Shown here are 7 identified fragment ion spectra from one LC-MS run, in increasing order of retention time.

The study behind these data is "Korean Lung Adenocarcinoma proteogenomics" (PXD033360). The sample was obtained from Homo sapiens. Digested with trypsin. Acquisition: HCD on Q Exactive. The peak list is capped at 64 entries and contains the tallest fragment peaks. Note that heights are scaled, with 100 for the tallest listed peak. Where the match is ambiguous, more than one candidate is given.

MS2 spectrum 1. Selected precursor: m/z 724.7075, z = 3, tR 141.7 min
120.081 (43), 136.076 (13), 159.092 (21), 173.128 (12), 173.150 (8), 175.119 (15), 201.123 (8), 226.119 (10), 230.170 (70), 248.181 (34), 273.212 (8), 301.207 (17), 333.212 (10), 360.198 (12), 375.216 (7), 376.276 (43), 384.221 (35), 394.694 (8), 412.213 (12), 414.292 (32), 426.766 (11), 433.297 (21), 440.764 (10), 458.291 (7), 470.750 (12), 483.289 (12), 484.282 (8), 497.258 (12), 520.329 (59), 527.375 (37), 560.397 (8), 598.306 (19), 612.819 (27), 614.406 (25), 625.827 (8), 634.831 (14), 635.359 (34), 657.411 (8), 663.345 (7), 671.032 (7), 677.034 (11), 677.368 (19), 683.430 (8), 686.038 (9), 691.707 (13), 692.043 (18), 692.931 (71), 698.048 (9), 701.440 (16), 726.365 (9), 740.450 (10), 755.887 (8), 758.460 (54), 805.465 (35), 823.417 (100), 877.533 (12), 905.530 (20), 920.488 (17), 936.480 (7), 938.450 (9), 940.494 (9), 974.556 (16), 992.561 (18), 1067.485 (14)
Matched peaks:
m/z 175.119: y1
m/z 360.198: y3
m/z 497.258: y4
m/z 598.306: y5
m/z 726.365: y6
m/z 823.417: y7
m/z 412.213: y7²⁺
m/z 938.450: y8
m/z 1067.485: y9
m/z 301.207: b1
m/z 414.292: b2
m/z 527.375: b3
m/z 614.406: b4
m/z 701.440: b5
m/z 758.460: b6
m/z 905.530: b7
m/z 992.561: b8
m/z 683.430: b5-H2O
m/z 740.450: b6-H2O
m/z 974.556: b8-H2O
m/z 273.212: a1
m/z 877.533: a7
m/z 173.128: int(LS-CO)
m/z 201.123: int(LS)
m/z 226.119: int(PQ)
m/z 120.081: imm(F)
m/z 230.170: tag ion
Rank 1: [+229.1629]-ALLSSGFSLEDPQTHANR
ID confidence: good, 90%
Elemental formula: C91[13C]4H151N26[15N]O31
Bond coverage: 16 of 17
Cleavage: one end was not made by the enzyme

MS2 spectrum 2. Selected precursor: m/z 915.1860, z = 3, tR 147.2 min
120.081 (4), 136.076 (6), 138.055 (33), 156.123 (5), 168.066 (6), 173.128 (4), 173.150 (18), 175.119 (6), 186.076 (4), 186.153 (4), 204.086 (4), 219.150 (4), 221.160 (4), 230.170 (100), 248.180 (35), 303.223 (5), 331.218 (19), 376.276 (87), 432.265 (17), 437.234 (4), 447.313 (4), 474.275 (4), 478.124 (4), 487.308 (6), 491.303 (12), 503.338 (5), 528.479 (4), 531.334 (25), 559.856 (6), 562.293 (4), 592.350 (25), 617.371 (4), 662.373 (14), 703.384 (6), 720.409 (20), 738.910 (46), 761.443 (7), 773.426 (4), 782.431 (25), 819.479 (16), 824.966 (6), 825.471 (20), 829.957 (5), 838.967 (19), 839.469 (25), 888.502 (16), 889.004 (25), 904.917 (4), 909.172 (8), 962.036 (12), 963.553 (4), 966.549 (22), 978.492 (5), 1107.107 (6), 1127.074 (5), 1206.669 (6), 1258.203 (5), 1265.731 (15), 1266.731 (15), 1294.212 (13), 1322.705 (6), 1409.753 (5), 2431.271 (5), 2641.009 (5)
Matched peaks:
m/z 376.276: y1
m/z 491.303: y2
m/z 592.350: y3
m/z 720.409: y4
m/z 819.479: y5
m/z 966.549: y6
m/z 1265.731: y9
m/z 331.218: b1
m/z 432.265: b2
m/z 531.334: b3
m/z 662.373: b4
m/z 761.443: b5
m/z 559.856: b6²⁺
m/z 738.910: b9²⁺
m/z 782.431: b10²⁺
m/z 838.967: b11²⁺
m/z 888.502: b12²⁺
m/z 962.036: b13²⁺
m/z 474.275: y2-NH3
m/z 703.384: y4-NH3
m/z 773.426: b10-H2O²⁺
m/z 829.957: b11-H2O²⁺
m/z 303.223: a1
m/z 503.338: a3
m/z 120.081: imm(F)
m/z 230.170: tag ion
m/z 839.469: b11²⁺ iso1
m/z 889.004: b12²⁺ iso1
m/z 1266.731: y9 iso1
Rank 1: [+229.1629]-TTVMVK[+229.1629]NEDSLVFVQTDK[+229.1629] as its M+2 isotope
ID confidence: firm, 99%
Elemental formula: C113[13C]12H208N25[15N]3O37S
Bond coverage: 15 of 17

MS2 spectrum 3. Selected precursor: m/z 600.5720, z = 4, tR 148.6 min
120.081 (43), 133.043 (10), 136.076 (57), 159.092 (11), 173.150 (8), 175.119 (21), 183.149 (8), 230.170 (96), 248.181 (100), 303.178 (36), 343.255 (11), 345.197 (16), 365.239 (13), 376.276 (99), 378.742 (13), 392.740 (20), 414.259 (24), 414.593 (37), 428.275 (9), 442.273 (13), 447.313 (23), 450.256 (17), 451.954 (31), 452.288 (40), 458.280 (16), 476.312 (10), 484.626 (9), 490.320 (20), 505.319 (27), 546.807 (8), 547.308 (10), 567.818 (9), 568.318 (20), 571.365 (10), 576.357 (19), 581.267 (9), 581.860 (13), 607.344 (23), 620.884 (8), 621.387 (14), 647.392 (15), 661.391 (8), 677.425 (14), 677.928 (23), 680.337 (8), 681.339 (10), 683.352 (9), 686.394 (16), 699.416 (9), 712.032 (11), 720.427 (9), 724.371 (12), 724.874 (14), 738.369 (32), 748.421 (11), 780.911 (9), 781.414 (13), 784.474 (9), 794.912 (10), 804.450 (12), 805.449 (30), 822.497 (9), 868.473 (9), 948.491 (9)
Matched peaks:
m/z 376.276: y1
m/z 505.319: y2
m/z 576.357: y3
m/z 647.392: y4
m/z 345.197: b1
m/z 458.280: b2
m/z 571.365: b3
m/z 686.394: b4
m/z 948.491: b6
m/z 738.369: b10²⁺
m/z 794.912: b11²⁺
m/z 120.081: imm(F)
m/z 136.076: imm(Y)
m/z 230.170: tag ion
Rank 1: [+229.1629]-DLIDFDDRQQIYAAEK[+229.1629] as its M+1 isotope
ID confidence: firm, 99%
Elemental formula: C101[13C]8H170N24[15N]2O34
Bond coverage: 11 of 15

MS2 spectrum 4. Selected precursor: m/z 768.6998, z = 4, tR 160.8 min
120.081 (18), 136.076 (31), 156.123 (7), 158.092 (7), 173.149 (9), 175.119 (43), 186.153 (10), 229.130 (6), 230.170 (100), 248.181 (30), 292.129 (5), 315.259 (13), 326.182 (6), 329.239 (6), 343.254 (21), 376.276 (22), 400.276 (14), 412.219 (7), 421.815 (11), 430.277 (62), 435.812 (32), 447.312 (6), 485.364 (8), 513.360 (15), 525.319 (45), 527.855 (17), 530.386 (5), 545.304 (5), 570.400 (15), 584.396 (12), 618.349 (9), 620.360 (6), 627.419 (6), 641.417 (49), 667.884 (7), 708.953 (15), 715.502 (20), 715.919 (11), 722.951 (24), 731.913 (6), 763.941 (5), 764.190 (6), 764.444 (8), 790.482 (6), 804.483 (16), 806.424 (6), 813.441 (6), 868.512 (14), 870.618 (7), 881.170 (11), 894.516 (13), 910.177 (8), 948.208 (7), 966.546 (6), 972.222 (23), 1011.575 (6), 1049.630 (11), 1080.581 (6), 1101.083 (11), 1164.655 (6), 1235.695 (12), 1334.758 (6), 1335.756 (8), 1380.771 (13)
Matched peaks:
m/z 175.119: y1
m/z 430.277: y4
m/z 545.304: y5
m/z 1049.630: y7
m/z 525.319: y7²⁺
m/z 1164.655: y8
m/z 1235.695: y9
m/z 618.349: y9²⁺
m/z 1334.758: y10
m/z 667.884: y10²⁺
m/z 731.913: y11²⁺
m/z 813.441: y12²⁺
m/z 1335.756: y19²⁺
m/z 343.254: b1
m/z 400.276: b2
m/z 513.360: b3
m/z 870.618: b4
m/z 435.812: b4²⁺
m/z 527.855: b6²⁺
m/z 584.396: b7²⁺
m/z 641.417: b8²⁺
m/z 722.951: b9²⁺
m/z 804.483: b10²⁺
m/z 868.512: b11²⁺
m/z 158.092: y1-NH3
m/z 229.130: y2-NH3
m/z 315.259: a1
m/z 485.364: a3
m/z 763.941: p-NH3⁴⁺
m/z 292.129: int(YQ)
m/z 412.219: int(PSIN)
m/z 620.360: int(DFK[+229.1629])
m/z 120.081: imm(F)
m/z 136.076: imm(Y)
m/z 230.170: tag ion
m/z 764.190: p-NH3⁴⁺ iso1
m/z 764.444: p-NH3⁴⁺ iso2
Rank 1: [+229.1629]-LGIK[+229.1629]PSINYYQVADFK[+229.1629]DALAR as its M+2 isotope
ID confidence: firm, 99%
Elemental formula: C134[13C]12H232N31[15N]3O37
Bond coverage: 16 of 20

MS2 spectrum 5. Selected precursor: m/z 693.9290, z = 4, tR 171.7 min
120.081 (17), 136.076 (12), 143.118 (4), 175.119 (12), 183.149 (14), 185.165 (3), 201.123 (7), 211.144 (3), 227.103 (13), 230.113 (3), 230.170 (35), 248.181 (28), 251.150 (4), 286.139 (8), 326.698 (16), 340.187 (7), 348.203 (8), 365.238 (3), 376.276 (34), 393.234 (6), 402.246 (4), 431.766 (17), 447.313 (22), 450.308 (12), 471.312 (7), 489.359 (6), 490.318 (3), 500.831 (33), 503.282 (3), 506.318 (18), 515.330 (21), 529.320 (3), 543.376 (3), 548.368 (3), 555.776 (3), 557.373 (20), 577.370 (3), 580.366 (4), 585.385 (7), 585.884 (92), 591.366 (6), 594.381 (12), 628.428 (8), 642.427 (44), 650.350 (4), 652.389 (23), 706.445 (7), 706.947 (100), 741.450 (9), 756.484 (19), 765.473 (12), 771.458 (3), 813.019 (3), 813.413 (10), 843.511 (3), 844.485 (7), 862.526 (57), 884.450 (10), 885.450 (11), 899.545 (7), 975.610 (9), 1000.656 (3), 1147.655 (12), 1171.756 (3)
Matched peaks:
m/z 175.119: y1
m/z 402.246: y3
m/z 515.330: y4
m/z 652.389: y5
m/z 326.698: y5²⁺
m/z 765.473: y6
m/z 862.526: y7
m/z 431.766: y7²⁺
m/z 975.610: y8
m/z 1147.655: y10
m/z 450.308: b4²⁺
m/z 1000.656: b5
m/z 500.831: b5²⁺
m/z 557.373: b6²⁺
m/z 585.884: b7²⁺
m/z 642.427: b8²⁺
m/z 706.947: b9²⁺
m/z 756.484: b10²⁺
m/z 813.019: b11²⁺
m/z 548.368: b6-H2O²⁺
m/z 577.370: b7-NH3²⁺
m/z 183.149: int(IP-CO)
m/z 211.144: int(IP)
m/z 230.113: int(QT)
m/z 251.150: int(LH)
m/z 286.139: int(LGD)
m/z 348.203: int(PLH)
m/z 230.170: tag ion
Rank 1: [+229.1629]-K[+229.1629]LAQTLGLEVLGDIPLHLNIR as its M+1 isotope
ID confidence: firm, 99%
Elemental formula: C121[13C]8H221N31[15N]2O33
Bond coverage: 15 of 20

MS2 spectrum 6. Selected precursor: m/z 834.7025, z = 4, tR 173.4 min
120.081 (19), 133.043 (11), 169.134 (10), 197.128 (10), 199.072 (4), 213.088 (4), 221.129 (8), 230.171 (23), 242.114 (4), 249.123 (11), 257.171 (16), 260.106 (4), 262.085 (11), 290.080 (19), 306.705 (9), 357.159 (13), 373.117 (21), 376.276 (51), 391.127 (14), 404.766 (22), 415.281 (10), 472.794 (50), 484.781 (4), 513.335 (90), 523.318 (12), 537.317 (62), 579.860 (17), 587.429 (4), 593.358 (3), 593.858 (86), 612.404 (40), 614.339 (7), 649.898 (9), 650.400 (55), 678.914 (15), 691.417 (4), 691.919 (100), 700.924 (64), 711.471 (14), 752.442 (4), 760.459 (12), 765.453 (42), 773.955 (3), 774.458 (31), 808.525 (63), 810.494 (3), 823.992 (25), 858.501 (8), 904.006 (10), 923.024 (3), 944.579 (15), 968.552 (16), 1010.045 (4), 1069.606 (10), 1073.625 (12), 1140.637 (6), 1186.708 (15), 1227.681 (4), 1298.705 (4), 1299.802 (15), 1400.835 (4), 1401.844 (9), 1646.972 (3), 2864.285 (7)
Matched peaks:
m/z 376.276: y1
m/z 513.335: y2
m/z 257.171: y2²⁺
m/z 612.404: y3
m/z 306.705: y3²⁺
m/z 711.471: y4
m/z 808.525: y5
m/z 404.766: y5²⁺
m/z 968.552: y6
m/z 484.781: y6²⁺
m/z 1069.606: y7
m/z 1140.637: y8
m/z 1227.681: y9
m/z 614.339: y9²⁺
m/z 1298.705: y10
m/z 587.429: b1
m/z 415.281: b3²⁺
m/z 944.579: b4
m/z 472.794: b4²⁺
m/z 1073.625: b5
m/z 537.317: b5²⁺
m/z 1186.708: b6
m/z 593.858: b6²⁺
m/z 1299.802: b7
m/z 650.400: b7²⁺
m/z 1400.835: b8
m/z 700.924: b8²⁺
m/z 774.458: b9²⁺
m/z 1646.972: b10
m/z 823.992: b10²⁺
m/z 904.006: b11²⁺
m/z 691.919: b8-H2O²⁺
m/z 765.453: b9-H2O²⁺
m/z 1010.045: b13-H2O²⁺
m/z 169.134: int(PV-CO)
m/z 197.128: int(PV)
m/z 221.129: int(TF-CO)
m/z 249.123: int(TF)
m/z 260.106: int(VC[+57.0215])
m/z 262.085: int(TC[+57.0215])
m/z 290.080: int(C[+57.0215]E)
m/z 357.159: int(C[+57.0215]PV)
m/z 373.117: int(C[+57.0215]ET-H2O)
m/z 391.127: int(C[+57.0215]ET)
m/z 120.081: imm(F)
m/z 133.043: imm(C(cam))
m/z 230.171: tag ion
m/z 1401.844: b8 iso1
Rank 1: [+229.1629]-K[+229.1629]IEDELITFVC[+57.0215]ETASATC[+57.0215]PVVHK[+229.1629] as its M+1 isotope
ID confidence: firm, 99%
Elemental formula: C139[13C]12H247N32[15N]3O44S2
Bond coverage: 20 of 22

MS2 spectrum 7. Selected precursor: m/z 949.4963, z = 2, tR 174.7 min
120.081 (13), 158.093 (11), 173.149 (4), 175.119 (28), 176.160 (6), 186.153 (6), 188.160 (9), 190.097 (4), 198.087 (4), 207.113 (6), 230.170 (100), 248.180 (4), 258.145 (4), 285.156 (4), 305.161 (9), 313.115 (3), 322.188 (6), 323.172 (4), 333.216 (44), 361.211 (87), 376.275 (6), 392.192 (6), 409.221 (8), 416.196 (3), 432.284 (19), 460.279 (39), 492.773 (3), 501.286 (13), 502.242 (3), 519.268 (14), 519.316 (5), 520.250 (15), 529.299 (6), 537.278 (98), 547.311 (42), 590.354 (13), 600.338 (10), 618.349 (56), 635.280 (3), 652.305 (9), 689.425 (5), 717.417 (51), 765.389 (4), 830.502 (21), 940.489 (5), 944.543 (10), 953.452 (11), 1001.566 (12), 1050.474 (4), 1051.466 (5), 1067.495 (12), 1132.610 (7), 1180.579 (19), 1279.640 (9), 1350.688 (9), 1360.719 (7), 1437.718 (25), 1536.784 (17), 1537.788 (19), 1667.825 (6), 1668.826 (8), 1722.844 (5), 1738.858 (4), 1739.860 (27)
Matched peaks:
m/z 175.119: y1
m/z 322.188: y2
m/z 409.221: y3
m/z 537.278: y4
m/z 652.305: y5
m/z 765.389: y6
m/z 953.452: y8
m/z 1067.495: y9
m/z 1180.579: y10
m/z 1279.640: y11
m/z 1350.688: y12
m/z 1437.718: y13
m/z 1536.784: y14
m/z 361.211: b1
m/z 460.279: b2
m/z 547.311: b3
m/z 618.349: b4
m/z 717.417: b5
m/z 830.502: b6
m/z 944.543: b7
m/z 1001.566: b8
m/z 1132.610: b9
m/z 1360.719: b11
m/z 158.093: y1-NH3
m/z 305.161: y2-NH3
m/z 392.192: y3-NH3
m/z 519.268: y4-H2O
m/z 520.250: y4-NH3
m/z 635.280: y5-NH3
m/z 1050.474: y9-NH3
m/z 529.299: b3-H2O
m/z 600.338: b4-H2O
m/z 333.216: a1
m/z 432.284: a2
m/z 519.316: a3
m/z 590.354: a4
m/z 689.425: a5
m/z 940.489: p-NH3²⁺
m/z 258.145: int(VSA)
m/z 285.156: int(LNG)
m/z 416.196: int(LNGM)
m/z 120.081: imm(F)
m/z 230.170: tag ion
m/z 1537.788: y14 iso1
Rank 1: [+229.1629]-MVSAVLNGMLDQSFR as its M+1 isotope
ID confidence: firm, 99%
Elemental formula: C79[13C]4H138N21[15N]O24S2
Bond coverage: 14 of 14